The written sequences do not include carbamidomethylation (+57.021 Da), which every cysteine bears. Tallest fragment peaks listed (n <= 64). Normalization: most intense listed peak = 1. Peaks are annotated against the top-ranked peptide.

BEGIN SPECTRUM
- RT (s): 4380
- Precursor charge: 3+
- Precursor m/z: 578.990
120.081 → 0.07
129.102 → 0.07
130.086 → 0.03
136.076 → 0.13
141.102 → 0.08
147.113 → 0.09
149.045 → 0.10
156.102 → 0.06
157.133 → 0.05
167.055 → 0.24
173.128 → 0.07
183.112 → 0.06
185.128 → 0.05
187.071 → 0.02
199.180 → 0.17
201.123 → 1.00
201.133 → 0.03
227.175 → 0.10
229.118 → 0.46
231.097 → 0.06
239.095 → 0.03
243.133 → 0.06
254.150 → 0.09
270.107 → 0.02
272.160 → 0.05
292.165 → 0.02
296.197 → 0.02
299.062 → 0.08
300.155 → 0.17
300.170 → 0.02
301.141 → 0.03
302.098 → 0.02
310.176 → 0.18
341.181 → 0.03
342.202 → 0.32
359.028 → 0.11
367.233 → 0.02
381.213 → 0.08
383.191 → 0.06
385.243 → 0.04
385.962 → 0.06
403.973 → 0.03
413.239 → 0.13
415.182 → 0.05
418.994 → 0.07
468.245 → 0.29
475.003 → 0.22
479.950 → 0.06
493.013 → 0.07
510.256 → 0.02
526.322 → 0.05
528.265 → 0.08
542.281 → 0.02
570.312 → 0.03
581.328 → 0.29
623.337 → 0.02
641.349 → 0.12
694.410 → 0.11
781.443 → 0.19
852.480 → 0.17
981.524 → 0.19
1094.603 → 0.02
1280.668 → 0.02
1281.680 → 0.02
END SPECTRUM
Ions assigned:
mz,ion
147.113,y1 +K
310.176,y2 +Y
381.213,y3 +A
468.245,y4 +S
581.328,y5 +I
694.410,y6 +L
781.443,y7 +S
852.480,y8 +A
981.524,y9 +E
1094.603,y10 +L
1280.668,y12 +DA
229.118,b2 +DI
342.202,b3 +L
570.312,b5 +LD
641.349,b6 +A
129.102,y1-H2O
130.086,y1-NH3
292.165,y2-H2O
623.337,b6-H2O
201.123,a2
157.133,int. AL-CO
185.128,int. AL
187.071,int. DA
199.180,int. IL-CO
227.175,int. IL
243.133,int. LE
254.150,int. ASL-H2O
272.160,int. ASL
300.155,int. LDA
385.243,int. ASLI
413.239,int. LLDA
136.076,immonium Y
1281.680,y12 iso1
Ranked matches:
1. DILLDALEASLISAYK (firm, 99%)
Mods: none
Monoisotopic mass: 1733.9451 Da
Explained intensity: 71%
Backbone bonds with an ion: 14 of 15
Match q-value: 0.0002
Observed mass: 1733.948 Da

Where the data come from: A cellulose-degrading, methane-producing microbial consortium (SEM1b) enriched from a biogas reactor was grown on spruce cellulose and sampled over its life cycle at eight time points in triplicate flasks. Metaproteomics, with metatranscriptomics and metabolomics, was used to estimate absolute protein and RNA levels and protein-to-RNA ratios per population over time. Sample details: organism: SEM1b microbial consortium (Ruminiclostridium thermocellum, Coprothermobacter proteolyticus, Methanothermobacter thermautotrophicus and others); material: cells from culture; medium: spruce cellulose medium; time: 18 h. The digestion used trypsin. Tandem mass spectra were obtained on Q Exactive by means of HCD fragmentation.